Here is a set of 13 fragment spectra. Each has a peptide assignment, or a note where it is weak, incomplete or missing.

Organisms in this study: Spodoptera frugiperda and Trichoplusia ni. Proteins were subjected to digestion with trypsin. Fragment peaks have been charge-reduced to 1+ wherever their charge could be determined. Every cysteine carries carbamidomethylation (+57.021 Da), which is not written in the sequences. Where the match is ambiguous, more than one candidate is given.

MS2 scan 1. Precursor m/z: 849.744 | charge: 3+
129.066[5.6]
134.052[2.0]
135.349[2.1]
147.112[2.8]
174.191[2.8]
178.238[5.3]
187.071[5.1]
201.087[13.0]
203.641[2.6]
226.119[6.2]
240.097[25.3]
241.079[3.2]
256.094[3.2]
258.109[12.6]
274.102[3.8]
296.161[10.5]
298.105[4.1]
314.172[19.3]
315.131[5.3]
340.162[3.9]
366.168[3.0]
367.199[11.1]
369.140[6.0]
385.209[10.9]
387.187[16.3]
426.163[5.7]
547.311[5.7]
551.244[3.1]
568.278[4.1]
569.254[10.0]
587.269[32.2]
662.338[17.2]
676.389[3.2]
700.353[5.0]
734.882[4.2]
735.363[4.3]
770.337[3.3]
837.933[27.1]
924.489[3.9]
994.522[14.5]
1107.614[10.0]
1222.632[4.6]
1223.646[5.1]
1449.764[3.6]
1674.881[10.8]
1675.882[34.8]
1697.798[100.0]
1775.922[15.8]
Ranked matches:
1. EQEGEQATPQNLDLGFKDGETIK [0.90]
Bond coverage: 10 of 22 | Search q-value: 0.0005 | Residues whose order the peaks leave open: E1-Q2, E3-A7, P9-Q10, N11-L12, G15-K17, G19-I22
Fragment assignments:
147.112  y1+
240.097  b2-H2O+
241.079  b2-NH3+
258.109  b2+
315.131  int(QEG)
340.162  int(PQN)
369.140  b3-H2O+
426.163  b4-H2O+
547.311  y5+
568.278  int(PQNLD)
662.338  y6+
837.933  y15++
994.522  y9+
1107.614  y10+
1222.632  y11+
1223.646  y11+ M+1
1449.764  y13+
1674.881  y15+
1775.922  y16+

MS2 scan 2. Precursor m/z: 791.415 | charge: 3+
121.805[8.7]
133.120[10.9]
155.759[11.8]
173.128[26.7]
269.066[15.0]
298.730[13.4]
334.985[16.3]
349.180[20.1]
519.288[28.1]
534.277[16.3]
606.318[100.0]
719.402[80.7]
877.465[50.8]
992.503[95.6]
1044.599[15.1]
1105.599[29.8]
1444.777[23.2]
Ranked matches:
1. SLPQGTDKTPEILDSALSGLSSR [0.90]
Bond coverage: 8 of 22 | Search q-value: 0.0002 | Residues whose order the peaks leave open: S1-T9, P10-I12, S15-A16, G19-L20, S21-R23
Fragment assignments:
173.128  a2+
349.180  y3+
519.288  y5+
606.318  y6+
719.402  y7+
877.465  y9+
992.503  y10+
1105.599  y11+
1444.777  y14+

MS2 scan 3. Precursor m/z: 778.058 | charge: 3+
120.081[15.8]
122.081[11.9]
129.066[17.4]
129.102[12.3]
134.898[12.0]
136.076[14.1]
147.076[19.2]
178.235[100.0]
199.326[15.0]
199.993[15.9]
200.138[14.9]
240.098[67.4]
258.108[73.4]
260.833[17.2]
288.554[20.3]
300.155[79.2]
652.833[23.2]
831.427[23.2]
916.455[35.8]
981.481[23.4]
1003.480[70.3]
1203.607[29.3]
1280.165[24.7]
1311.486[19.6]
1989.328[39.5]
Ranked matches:
1. EQIGELLNMTSLSGYAHGQVGK [0.90]
Bond coverage: 6 of 21 | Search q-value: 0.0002 | Residues whose order the peaks leave open: E1-Q2, G4-M9, S11-L12, G14-K22
Fragment assignments:
129.102  y1-H2O+
136.076  immonium Y
240.098  b2-H2O+
258.108  b2+
300.155  int(IGE)
652.833  y13++
916.455  y9+
981.481  y19++
1003.480  y10+
1203.607  y12+

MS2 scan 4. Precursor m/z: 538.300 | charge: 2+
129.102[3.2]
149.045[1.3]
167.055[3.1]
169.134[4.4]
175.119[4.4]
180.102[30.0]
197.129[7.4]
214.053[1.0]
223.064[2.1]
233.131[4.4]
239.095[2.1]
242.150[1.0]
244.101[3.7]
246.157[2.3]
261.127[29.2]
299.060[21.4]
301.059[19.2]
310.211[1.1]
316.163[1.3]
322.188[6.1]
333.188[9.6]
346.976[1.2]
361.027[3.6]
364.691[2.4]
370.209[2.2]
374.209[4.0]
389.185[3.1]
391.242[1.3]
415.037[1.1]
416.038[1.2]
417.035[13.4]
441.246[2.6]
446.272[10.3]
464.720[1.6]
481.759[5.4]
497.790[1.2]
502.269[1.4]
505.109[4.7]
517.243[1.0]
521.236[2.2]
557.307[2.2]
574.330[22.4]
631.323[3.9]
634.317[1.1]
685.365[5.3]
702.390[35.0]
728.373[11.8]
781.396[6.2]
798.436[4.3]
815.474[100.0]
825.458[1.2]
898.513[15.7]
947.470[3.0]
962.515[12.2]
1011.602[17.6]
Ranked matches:
1. IM[Oxidation]LQQLSAR [0.99]
Bond coverage: 8 of 8 | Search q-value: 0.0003 | Residues whose order the peaks leave open: none
Fragment assignments:
175.119  y1+
197.129  b2-CH4SO+
233.131  a2+
242.150  int(LQ)
246.157  y2+
261.127  b2+
310.211  b3-CH4SO+
316.163  y3-NH3+
333.188  y3+
370.209  int(LQQ)
374.209  b3+
389.185  int(M[Oxidation]LQ)
446.272  y4+
481.759  y8++
502.269  b4+
517.243  int(M[Oxidation]LQQ)
557.307  y5-NH3+
574.330  y5+
685.365  y6-NH3+
702.390  y6+
815.474  y7+
898.513  y8-CH4SO+
962.515  y8+

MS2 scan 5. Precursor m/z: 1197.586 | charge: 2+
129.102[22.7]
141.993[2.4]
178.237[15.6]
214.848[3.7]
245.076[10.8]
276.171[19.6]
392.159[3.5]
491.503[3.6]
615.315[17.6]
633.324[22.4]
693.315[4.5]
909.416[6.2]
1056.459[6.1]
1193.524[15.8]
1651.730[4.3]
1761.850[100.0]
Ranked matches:
1. EDFKLPTGTVLHFSEGTEQMK [0.90]
Bond coverage: 6 of 20 | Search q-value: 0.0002 | Residues whose order the peaks leave open: E1-D2, F3-L5, P6-L11, S14-E15, G16-K21
Fragment assignments:
129.102  y1-H2O+
245.076  b2+
276.171  int(FK)
615.315  b5-H2O+
633.324  b5+
693.315  y6+
909.416  y8+
1056.459  y9+
1193.524  y10+
1761.850  y16+

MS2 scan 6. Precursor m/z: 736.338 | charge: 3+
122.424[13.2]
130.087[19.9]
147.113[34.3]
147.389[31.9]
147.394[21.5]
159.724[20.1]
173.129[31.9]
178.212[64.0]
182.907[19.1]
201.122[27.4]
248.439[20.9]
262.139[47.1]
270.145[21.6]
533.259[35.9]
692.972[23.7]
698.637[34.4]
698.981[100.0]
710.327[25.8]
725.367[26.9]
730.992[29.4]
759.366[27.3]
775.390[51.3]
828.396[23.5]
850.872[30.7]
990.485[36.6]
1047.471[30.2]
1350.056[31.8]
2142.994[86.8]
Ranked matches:
1. ISSSNHVGNSM[Oxidation]SSQNKGDVDK [0.90]
Bond coverage: 8 of 20 | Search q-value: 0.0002 | Residues whose order the peaks leave open: S3-V7, G8-S12, S13-Q14, N15-K16, G17-V19
Fragment assignments:
130.087  y1-NH3+
147.113  y1+
173.129  a2+
201.122  b2+
262.139  y2+
270.145  b3-H2O+
533.259  y5+
725.367  b7+
775.390  y7+
850.872  y16-H2O++
990.485  y9+
1047.471  y20++

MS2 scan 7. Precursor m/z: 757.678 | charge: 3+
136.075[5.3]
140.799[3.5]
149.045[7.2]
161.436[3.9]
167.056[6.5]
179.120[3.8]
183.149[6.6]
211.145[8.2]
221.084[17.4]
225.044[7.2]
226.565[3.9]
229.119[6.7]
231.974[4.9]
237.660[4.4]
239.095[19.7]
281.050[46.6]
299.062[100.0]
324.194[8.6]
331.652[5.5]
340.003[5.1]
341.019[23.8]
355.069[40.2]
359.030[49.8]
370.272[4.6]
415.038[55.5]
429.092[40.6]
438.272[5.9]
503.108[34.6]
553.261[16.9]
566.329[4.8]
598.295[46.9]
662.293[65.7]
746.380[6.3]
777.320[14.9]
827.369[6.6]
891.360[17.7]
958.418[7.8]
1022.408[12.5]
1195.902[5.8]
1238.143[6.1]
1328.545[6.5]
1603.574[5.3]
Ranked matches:
1. [Gln->pyro-Glu]-QVLDNPLVQQMMNDPENM[Oxidation]R [0.90]
Bond coverage: 6 of 18 | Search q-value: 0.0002 | Residues whose order the peaks leave open: Q1-L3, D4-N5, P6-M11, P15-R19
Fragment assignments:
324.194  b3+
331.652  y5++
553.261  b5+
598.295  y5-CH4SO+
662.293  y5+
746.380  b7-NH3+
777.320  y6+
827.369  y7-CH4SO+
891.360  y7+
1022.408  y8+

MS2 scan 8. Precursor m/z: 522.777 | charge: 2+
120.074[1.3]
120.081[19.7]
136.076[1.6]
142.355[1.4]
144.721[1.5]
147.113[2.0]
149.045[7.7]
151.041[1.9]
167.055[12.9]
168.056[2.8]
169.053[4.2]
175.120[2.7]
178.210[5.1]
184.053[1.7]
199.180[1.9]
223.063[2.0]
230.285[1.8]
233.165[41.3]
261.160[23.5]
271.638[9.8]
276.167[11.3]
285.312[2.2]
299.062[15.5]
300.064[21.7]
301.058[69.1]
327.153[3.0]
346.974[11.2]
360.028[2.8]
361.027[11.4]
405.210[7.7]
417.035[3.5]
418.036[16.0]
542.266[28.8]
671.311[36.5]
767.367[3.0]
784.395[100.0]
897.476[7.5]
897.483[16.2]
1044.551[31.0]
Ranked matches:
1. FLLEHETR [0.99]
Bond coverage: 7 of 7 | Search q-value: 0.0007 | Residues whose order the peaks leave open: none
Fragment assignments:
120.081  immonium F
175.120  y1+
233.165  a2+
261.160  b2+
271.638  y4++
276.167  y2+
327.153  y5-H2O++
405.210  y3+
542.266  y4+
671.311  y5+
767.367  y6-NH3+
784.395  y6+
897.476  y7+
1044.551  precursor+

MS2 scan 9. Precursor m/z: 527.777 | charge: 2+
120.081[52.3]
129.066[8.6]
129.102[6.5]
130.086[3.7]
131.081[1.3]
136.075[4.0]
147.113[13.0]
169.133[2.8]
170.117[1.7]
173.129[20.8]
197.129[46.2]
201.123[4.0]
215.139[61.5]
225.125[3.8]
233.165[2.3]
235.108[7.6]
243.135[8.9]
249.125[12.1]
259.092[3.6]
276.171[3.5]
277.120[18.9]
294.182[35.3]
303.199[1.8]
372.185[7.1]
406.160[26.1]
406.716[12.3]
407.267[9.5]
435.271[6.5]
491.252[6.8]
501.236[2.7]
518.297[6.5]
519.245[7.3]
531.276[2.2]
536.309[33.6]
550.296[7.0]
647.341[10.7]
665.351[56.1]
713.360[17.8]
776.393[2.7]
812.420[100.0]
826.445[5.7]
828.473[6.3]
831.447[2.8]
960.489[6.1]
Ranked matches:
1. EIFEEIFK [0.99]
Bond coverage: 6 of 7 | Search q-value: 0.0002 | Residues whose order the peaks leave open: E1-I2
Fragment assignments:
120.081  immonium F
129.102  y1-H2O+
130.086  y1-NH3+
147.113  y1+
215.139  a2+
225.125  b2-H2O+
243.135  b2+
249.125  int(FE-CO)
259.092  int(EE)
276.171  y2-H2O+
277.120  int(FE)
294.182  y2+
406.160  int(FEE)
406.716  y6++
407.267  y3+
491.252  a4+
501.236  b4-H2O+
518.297  y4-H2O+
519.245  b4+
536.309  y4+
647.341  y5-H2O+
665.351  y5+
812.420  y6+

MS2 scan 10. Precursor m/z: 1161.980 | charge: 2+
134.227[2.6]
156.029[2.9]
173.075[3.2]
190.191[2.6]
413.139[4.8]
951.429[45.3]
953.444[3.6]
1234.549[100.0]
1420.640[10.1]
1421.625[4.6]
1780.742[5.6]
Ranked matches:
1. DGGNSIEDDWPGEPSNEYWR [0.60]
Fragment assignments:
413.139  b5-H2O+
951.429  y7+
1234.549  y10+
1420.640  y11+

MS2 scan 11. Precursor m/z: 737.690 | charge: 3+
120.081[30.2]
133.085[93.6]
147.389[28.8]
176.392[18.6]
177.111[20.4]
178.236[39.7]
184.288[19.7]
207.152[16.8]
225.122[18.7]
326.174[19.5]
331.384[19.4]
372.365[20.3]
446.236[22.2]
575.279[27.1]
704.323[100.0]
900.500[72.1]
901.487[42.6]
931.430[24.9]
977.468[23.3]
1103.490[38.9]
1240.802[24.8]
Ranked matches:
1. SGTIFDNFLIGDNIEEAAER [0.90]
Bond coverage: 4 of 19 | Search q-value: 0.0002 | Residues whose order the peaks leave open: S1-I10, G11-I14, A17-R20
Fragment assignments:
120.081  immonium F
446.236  y4+
575.279  y5+
704.323  y6+
977.468  b9-H2O+
1103.490  y10+

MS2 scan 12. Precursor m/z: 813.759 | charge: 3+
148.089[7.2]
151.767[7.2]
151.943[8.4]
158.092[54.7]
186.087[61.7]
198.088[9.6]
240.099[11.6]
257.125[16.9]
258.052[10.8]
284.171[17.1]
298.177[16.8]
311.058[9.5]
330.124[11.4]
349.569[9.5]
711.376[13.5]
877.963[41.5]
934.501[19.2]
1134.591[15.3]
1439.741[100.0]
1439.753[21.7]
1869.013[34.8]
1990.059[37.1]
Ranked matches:
1. NAADSLITTLPAHHETLQELHK [0.90]
Bond coverage: 7 of 21 | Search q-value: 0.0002 | Residues whose order the peaks leave open: N1-A2, D4-L6, T8-L10, P11-H13, H14-L20, H21-K22
Fragment assignments:
158.092  a2+
186.087  b2+
240.099  b3-NH3+
257.125  b3+
284.171  y2+
711.376  y12-H2O++
877.963  y15++
934.501  y16++
1134.591  y9+
1439.741  y12+

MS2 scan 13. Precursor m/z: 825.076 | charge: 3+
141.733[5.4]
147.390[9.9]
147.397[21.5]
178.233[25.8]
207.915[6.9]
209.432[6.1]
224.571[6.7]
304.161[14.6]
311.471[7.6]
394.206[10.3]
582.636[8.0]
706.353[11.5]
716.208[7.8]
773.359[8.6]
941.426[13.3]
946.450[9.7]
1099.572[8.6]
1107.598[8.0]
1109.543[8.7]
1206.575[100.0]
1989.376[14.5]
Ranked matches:
1. QRMNERLMM[Oxidation]NAPGESIGVAQPK [0.20]
2. QRMNERLM[Oxidation]MNAPGESIGVAQPK [0.20]
3. QRM[Oxidation]NERLMMNAPGESIGVAQPK [0.15]
Localization is not certain.
Fragment assignments (top candidate):
773.359  b13++
1206.575  b9+